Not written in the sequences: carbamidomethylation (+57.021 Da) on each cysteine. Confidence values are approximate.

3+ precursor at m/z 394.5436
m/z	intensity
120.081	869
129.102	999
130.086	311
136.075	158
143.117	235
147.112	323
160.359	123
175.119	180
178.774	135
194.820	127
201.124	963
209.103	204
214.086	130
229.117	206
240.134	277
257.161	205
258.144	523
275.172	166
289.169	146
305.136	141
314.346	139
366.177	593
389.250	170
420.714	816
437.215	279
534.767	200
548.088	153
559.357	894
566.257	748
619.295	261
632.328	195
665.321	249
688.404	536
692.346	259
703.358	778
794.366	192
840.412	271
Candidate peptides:
1) LDLHAEVEQK 99%
Calculated monoisotopic mass: 1180.6088 Da
Mass error: +0.1 ppm
Share of listed intensity explained: 54%
Residues whose order the peaks leave open: E6-E8
Annotated peaks: 129.102 [y1-H2O]; 201.124 [a2]; 420.714 [y7^2+]; 703.358 [y6]; 366.177 [internal DLH]; 258.144 [y2-NH3]; 147.112 [y1]; 130.086 [y1-NH3]; 437.215 [internal DLHA]; 240.134 [b4^2+]; 840.412 [y7]; 229.117 [b2]; 257.161 [y2-H2O]; 534.767 [y9^2+]; 632.328 [y5]; 275.172 [y2]

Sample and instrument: The study's record names Spodoptera frugiperda and Trichoplusia ni. The sample: strain: High Five; material: cells; extract: tryptic peptides, high pH reversed-phase prefractionated; method: MaxQuant Andromeda peak list, HCD FTMS. The proteins were cleaved with trypsin. Note that fragments of known charge are reported as if singly charged.